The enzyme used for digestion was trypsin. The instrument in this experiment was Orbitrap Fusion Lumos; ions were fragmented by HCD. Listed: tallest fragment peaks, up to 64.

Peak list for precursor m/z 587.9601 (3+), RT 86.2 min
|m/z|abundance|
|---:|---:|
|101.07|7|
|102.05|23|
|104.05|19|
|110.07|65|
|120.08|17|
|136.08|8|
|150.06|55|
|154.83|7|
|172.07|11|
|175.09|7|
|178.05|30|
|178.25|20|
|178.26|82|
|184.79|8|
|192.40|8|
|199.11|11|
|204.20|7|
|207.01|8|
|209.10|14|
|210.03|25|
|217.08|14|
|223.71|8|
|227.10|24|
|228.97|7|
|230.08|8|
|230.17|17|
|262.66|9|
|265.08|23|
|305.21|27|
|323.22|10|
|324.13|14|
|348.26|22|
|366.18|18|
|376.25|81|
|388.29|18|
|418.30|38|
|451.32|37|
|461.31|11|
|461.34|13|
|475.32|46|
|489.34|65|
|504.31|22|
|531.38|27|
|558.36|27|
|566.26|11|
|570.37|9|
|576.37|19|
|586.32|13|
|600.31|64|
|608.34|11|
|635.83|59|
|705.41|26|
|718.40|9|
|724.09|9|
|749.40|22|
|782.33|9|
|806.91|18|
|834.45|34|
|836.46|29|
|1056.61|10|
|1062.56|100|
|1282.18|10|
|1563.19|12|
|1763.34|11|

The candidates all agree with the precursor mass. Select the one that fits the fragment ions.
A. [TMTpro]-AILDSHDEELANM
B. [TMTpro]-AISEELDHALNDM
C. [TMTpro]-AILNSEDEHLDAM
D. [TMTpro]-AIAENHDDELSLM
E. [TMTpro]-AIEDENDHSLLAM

Answer: B
Matching the b and y ions to the spectrum gives 4 for A, 12 for B, 4 for C, 4 for D and 4 for E.

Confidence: very strong, 99%
Peak identities:
* 102.05 = imm E
* 104.05 = imm M
* 110.07 = imm H
* 150.06 = y(1)
* 209.10 = int HA
* 217.08 = int SE
* 230.08 = int ND
* 265.08 = y(2)
* 305.21 = whole tag
* 324.13 = int DHA
* 348.26 = a(1)
* 366.18 = int LDH
* 376.25 = b(1)
* 461.34 = a(2)
* 489.34 = b(2)
* 558.36 = b(3)-H2O
* 576.37 = b(3)
* 600.31 = b(8)^2+
* 635.83 = b(9)^2+
* 705.41 = b(4)
* 749.40 = b(11)^2+
* 806.91 = b(12)^2+
* 834.45 = b(5)
* 1062.56 = b(7)